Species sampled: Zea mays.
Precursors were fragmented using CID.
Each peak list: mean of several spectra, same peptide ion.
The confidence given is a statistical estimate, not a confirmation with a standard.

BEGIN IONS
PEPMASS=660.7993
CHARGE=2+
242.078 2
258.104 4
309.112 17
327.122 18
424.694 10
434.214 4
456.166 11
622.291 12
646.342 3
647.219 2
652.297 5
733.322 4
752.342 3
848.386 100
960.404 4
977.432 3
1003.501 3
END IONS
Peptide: QSQEPESTASEK (0.90)
Modified residues: none | Calculated monoisotopic mass: 1319.5841 Da | Intensity explained: 83% | Backbone bonds with an ion: 4 of 11 | Stretches of unproven order: Q1-Q3, P5-E6, S7-T8, A9-K12
Identified fragments:
  434.21 y4
  622.29 y6
  848.39 y8
  424.69 y8++
  977.43 y9
  733.32 y7-H2O
  960.40 y9-NH3
  327.12 b3-NH3
  456.17 b4-NH3
  258.10 QE internal